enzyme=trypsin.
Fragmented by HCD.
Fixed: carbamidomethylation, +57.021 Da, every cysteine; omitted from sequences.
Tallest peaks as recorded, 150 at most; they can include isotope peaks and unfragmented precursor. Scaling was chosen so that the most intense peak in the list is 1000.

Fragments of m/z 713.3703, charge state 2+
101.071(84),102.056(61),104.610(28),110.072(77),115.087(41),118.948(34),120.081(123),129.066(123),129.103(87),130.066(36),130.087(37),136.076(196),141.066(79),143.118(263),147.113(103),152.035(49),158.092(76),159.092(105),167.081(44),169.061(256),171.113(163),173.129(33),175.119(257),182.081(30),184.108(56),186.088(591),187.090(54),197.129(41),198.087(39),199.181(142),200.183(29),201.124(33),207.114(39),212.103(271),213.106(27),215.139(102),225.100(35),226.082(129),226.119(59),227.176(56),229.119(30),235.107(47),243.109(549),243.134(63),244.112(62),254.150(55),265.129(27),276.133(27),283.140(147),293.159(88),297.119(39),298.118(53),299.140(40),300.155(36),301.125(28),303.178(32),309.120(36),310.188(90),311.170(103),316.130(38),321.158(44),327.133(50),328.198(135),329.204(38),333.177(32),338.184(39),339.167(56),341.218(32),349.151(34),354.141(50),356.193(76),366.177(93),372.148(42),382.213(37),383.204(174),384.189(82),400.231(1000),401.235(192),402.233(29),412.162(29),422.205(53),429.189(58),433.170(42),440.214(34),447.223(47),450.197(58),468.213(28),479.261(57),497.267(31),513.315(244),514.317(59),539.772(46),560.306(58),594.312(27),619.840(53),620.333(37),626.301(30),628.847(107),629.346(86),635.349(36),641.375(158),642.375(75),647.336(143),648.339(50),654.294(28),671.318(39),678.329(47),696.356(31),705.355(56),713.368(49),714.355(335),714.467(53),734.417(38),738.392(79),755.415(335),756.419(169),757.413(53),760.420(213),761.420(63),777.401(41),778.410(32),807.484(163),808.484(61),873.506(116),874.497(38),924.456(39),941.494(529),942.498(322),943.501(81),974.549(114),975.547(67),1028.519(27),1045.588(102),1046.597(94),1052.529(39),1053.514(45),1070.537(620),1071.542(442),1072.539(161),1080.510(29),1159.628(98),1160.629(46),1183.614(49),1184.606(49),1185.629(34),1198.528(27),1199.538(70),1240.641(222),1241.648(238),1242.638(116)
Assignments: 175.119 is y1 +R, 303.178 is y2 +Q, 400.231 is y3 +P, 513.315 is y4 +L, 641.375 is y5 +Q, 755.415 is y6 +N, 941.494 is y7 +W, 1070.537 is y8 +E, 1183.614 is y9 +I, 1240.641 is y10 +G, 186.088 is b2 +GQ, 243.109 is b3 +G, 356.193 is b4 +I, 671.318 is b6 +EW, 383.204 is y3-NH3, 738.392 is y6-NH3, 1052.529 is y8-H2O, 1053.514 is y8-NH3, 169.061 is b2-NH3, 225.100 is b3-H2O, 226.082 is b3-NH3, 338.184 is b4-H2O, 339.167 is b4-NH3, 468.213 is b5-NH3, 654.294 is b6-NH3, 158.092 is a2, 328.198 is a4, 713.368 is precursor++, 143.118 is internal-GI-CO, 171.113 is internal-GI, 215.139 is internal-IE-CO, 226.119 is internal-PQ, 243.134 is internal-IE, 298.118 is internal-EW-H2O, 300.155 is internal-GIE, 316.130 is internal-EW, 429.189 is internal-WNQ, 101.071 is immonium Q, 102.056 is immonium E, 159.092 is immonium W, 187.090 is b2 isotope, 244.112 is b3 isotope, 329.204 is a4 isotope, 401.235 is y3 isotope, 514.317 is y4 isotope, 642.375 is y5 isotope, 756.419 is y6 isotope, 942.498 is y7 isotope, 943.501 is y7 2nd isotope, 1071.542 is y8 isotope, 1072.539 is y8 2nd isotope, 1241.648 is y10 isotope
Proposed sequence: GQGIEWNQLPQR, probability 0.99
Elemental formula: C62H96N20O19
Mass error: +7.0 ppm
Share of listed intensity explained: 58%
Cleavages seen: 10 of 11
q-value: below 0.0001
Precursor neutral mass: 1424.726 Da
Order not shown by the fragments: G1-Q2